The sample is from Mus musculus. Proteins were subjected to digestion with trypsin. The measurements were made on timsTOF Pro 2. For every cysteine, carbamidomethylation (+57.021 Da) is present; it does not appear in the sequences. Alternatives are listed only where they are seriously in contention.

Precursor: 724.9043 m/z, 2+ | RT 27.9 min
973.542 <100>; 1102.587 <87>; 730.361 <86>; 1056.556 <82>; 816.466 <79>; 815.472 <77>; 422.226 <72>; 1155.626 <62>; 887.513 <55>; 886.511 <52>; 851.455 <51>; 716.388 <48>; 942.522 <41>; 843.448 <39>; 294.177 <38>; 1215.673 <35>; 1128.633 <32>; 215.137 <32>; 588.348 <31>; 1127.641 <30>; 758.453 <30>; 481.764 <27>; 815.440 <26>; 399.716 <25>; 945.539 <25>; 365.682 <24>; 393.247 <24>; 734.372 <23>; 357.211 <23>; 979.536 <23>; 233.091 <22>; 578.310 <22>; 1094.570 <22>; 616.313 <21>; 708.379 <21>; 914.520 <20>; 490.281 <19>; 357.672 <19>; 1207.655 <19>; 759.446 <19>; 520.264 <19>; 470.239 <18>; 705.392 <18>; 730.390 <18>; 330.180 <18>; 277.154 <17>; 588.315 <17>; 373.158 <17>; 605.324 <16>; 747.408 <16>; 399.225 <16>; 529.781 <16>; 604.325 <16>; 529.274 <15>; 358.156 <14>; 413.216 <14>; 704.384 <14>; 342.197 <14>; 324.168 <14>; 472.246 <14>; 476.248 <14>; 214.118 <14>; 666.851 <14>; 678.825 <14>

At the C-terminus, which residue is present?
Residue: lysine (K).

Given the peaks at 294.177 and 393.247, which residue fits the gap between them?
The difference is 99.070, which corresponds to valine (V), residue mass 99.068.

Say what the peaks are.
294.177,y(2)
393.247,y(3)
616.313,b(5)
730.361,b(6)
365.682,b(6)^2+
843.448,b(7)
422.226,b(7)^2+
942.522,b(8)
1056.556,b(9)
1155.626,b(10)
578.310,b(10)^2+
277.154,y(2)-17
816.466,y(7)-17
413.216,b(7)-18^2+
520.264,b(9)-17^2+
914.520,a(8)
716.388,p-17^2+

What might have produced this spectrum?
RPFSQNLVNVFK - firm, 99%
Looks chimeric with: TMLESAGGLIQTAR, charge 2, m/z 724.38; its peaks: y(5) 588.348, y(7) 758.453, y(8) 815.472, y(9) 886.511, y(10) 973.542, y(11) 1102.587